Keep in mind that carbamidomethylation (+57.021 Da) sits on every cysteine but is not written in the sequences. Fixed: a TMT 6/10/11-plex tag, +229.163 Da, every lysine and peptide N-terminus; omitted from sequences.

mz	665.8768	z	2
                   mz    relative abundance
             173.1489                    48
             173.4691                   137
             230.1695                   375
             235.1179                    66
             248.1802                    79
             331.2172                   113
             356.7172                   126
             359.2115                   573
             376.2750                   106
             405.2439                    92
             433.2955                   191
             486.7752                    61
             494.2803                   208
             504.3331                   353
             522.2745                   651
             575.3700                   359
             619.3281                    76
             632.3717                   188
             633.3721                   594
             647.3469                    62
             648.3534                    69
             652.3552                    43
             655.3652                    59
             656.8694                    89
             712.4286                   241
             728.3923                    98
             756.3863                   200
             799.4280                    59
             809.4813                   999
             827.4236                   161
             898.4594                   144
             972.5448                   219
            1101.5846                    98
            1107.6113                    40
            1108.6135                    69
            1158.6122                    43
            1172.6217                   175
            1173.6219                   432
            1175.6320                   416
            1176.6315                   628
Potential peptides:
1) EYPHAAGK (99%)
Modifications: only the fixed ones; Molecular formula: C55[13C]8H97N13[15N]2O16; Matched intensity: 64%; Bonds covered: 7 of 7; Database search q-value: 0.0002; Organism: Chaetomium thermophilum; Measured neutral mass: 1329.739 Da
Ions assigned: 230.1695 [whole tag], 235.1179 [internal-PH], 331.2172 [a(1)+], 356.7172 [y(5)++], 359.2115 [b(1)+], 376.2750 [y(1)+], 405.2439 [y(6)++], 433.2955 [y(2)+], 486.7752 [y(7)++], 494.2803 [a(2)+], 504.3331 [y(3)+], 522.2745 [b(2)+], 575.3700 [y(4)+], 619.3281 [b(3)+], 656.8694 [prec-H2O++], 712.4286 [y(5)+], 728.3923 [a(4)+], 756.3863 [b(4)+], 799.4280 [a(5)+], 809.4813 [y(6)+], 827.4236 [b(5)+], 898.4594 [b(6)+], 972.5448 [y(7)+]

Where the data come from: In terms of species, the sample is from Thermochaetoides thermophila. Recorded for this sample: strain: CGMCC 3.17990; material: mycelium; medium: CCM medium; time: 3 days growth; temperature: 30, 50 and 55 °C mixed in one TMT set; fraction: 14. The digest was prepared with trypsin. The peptide ions were fragmented by HCD; the mass spectrometer was Q Exactive Plus.